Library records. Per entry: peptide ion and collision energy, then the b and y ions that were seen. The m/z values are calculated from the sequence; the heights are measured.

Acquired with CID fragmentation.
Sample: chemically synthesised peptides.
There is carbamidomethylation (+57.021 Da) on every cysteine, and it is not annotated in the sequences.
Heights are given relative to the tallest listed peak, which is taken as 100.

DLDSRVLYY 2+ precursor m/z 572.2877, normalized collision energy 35
182.081; 53% = y1
229.118; 11% = b2
294.143; 3% = b5^2
344.145; 9% = b3
345.145; 40% = y2
357.203; 3% = y5^2
400.219; 5% = b7^2
400.719; 5% = y6^2
458.229; 23% = y3
458.232; 23% = y7^2
481.751; 77% = b8^2
514.774; 11% = y8^2
557.297; 9% = y4
587.278; 1% = b5
686.347; 12% = b6
713.398; 2% = y5
799.431; 41% = b7
800.430; 30% = y6
915.457; 37% = y7
962.494; 100% = b8
1028.541; 1% = y8

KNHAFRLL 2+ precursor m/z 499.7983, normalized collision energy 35
226.124; 11% = b4^2
243.145; 24% = b2
245.186; 9% = y2
274.681; 1% = y4^2
299.658; 7% = b5^2
310.200; 3% = y5^2
378.729; 8% = y6^2
380.204; 3% = b3
401.287; 14% = y3
434.251; 100% = b7^2
435.751; 16% = y7^2
451.241; 6% = b4
548.355; 3% = y4
598.310; 4% = b5
619.393; 7% = y5
754.411; 18% = b6
756.452; 64% = y6
867.495; 36% = b7
870.494; 19% = y7

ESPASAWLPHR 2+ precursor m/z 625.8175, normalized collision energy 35
175.119; 1% = y1
217.082; 1% = b2
312.178; 1% = y2
314.135; 2% = b3
385.172; 2% = b4
409.231; 75% = y3
433.735; 2% = y7^2
469.254; 1% = y8^2
472.204; 2% = b5
517.780; 100% = y9^2
522.315; 26% = y4
543.241; 5% = b6
561.296; 9% = y10^2
708.394; 25% = y5
729.320; 8% = b7
779.431; 11% = y6
842.404; 24% = b8
866.463; 11% = y7
937.500; 2% = y8
939.457; 1% = b9
1034.553; 4% = y9
1076.516; 3% = b10
1121.585; 1% = y10

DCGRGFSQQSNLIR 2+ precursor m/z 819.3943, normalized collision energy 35
276.065; 1% = b2
288.203; 1% = y2
401.287; 1% = y3
473.259; 1% = y8^2
489.187; 2% = b4
515.330; 2% = y4
518.717; 1% = b9^2
546.209; 1% = b5
546.793; 1% = y9^2
562.233; 1% = b10^2
575.304; 1% = y10^2
602.362; 2% = y5
619.254; 1% = b11^2
653.355; 1% = y11^2
675.796; 1% = b12^2
681.865; 3% = y12^2
693.277; 2% = b6
730.421; 2% = y6
732.338; 1% = b13^2
761.881; 100% = y13^2
780.309; 1% = b7
858.479; 2% = y7
908.368; 1% = b8
945.511; 4% = y8
1036.427; 2% = b9
1092.580; 2% = y9
1123.458; 1% = b10
1149.601; 6% = y10
1237.501; 1% = b11
1350.586; 1% = b12
1463.670; 4% = b13

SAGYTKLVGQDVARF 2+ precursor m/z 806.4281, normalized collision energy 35
322.187; 6% = y2
361.198; 2% = b7^2
379.161; 4% = b4
393.224; 6% = y3
439.243; 2% = b9^2
446.238; 2% = y8^2
480.209; 10% = b5
492.293; 34% = y4
503.272; 3% = b10^2
566.827; 10% = y10^2
607.320; 14% = y5
608.304; 11% = b6
610.320; 3% = b12^2
617.351; 12% = y11^2
645.838; 8% = b13^2
698.883; 14% = y12^2
721.388; 35% = b7
723.889; 49% = b14^2
727.394; 30% = y13^2
735.378; 18% = y6
792.400; 100% = y7
820.456; 28% = b8
877.478; 4% = b9
891.468; 76% = y8
1004.552; 61% = y9
1005.536; 33% = b10
1120.563; 25% = b11
1132.647; 26% = y10
1219.632; 2% = b12
1233.695; 17% = y11
1290.669; 4% = b13
1396.758; 1% = y12
1446.770; 1% = b14

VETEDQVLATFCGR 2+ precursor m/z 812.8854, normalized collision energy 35
229.118; 1% = b2
232.140; 1% = y2
330.166; 2% = b3
392.171; 21% = y3
412.708; 1% = y7^2
459.209; 2% = b4
462.242; 1% = y8^2
539.240; 61% = y4
574.235; 8% = b5
583.785; 1% = y10^2
640.287; 98% = y5
648.306; 1% = y11^2
698.830; 16% = y12^2
702.294; 11% = b6
711.324; 99% = y6
763.351; 6% = y13^2
801.362; 30% = b7
824.408; 100% = y7
914.447; 39% = b8
923.477; 26% = y8
985.484; 40% = b9
1051.535; 16% = y9
1086.531; 17% = b10
1166.562; 15% = y10
1233.600; 4% = b11
1295.605; 5% = y11
1393.630; 5% = b12
1396.653; 7% = y12
1450.652; 2% = b13

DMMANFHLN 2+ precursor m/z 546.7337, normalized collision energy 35
246.145; 6% = y2
247.075; 47% = b2
265.640; 1% = y4^2
322.661; 1% = y5^2
358.180; 1% = y6^2
378.115; 32% = b3
383.204; 21% = y3
423.700; 47% = y7^2
424.165; 47% = b7^2
449.152; 24% = b4
480.707; 4% = b8^2
489.220; 6% = y8^2
530.272; 30% = y4
563.195; 9% = b5
644.315; 55% = y5
710.264; 10% = b6
715.352; 100% = y6
846.393; 98% = y7
847.323; 51% = b7
960.407; 10% = b8
977.433; 1% = y8

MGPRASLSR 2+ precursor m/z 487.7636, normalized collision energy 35
175.119; 53% = y1
189.069; 7% = b2
257.134; 4% = b5^2
262.151; 14% = y2
267.156; 2% = y5^2
286.122; 6% = b3
345.206; 4% = y6^2
357.192; 17% = b7^2
375.235; 13% = y3
393.733; 30% = y7^2
400.708; 33% = b8^2
422.243; 24% = y8^2
442.223; 42% = b4
462.267; 42% = y4
513.260; 11% = b5
533.304; 85% = y5
600.292; 18% = b6
689.405; 3% = y6
713.376; 66% = b7
786.458; 2% = y7
800.408; 100% = b8
843.480; 3% = y8

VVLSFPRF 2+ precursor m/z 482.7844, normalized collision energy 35
166.086; 2% = y1
199.144; 41% = b2
283.658; 1% = y4^2
312.228; 15% = b3
322.187; 1% = y2
383.716; 24% = y6^2
399.260; 12% = b4
400.245; 5% = b7^2
419.240; 22% = y3
433.250; 3% = y7^2
546.329; 9% = b5
566.309; 18% = y4
643.381; 1% = b6
653.341; 37% = y5
766.425; 100% = y6
799.482; 3% = b7
865.493; 1% = y7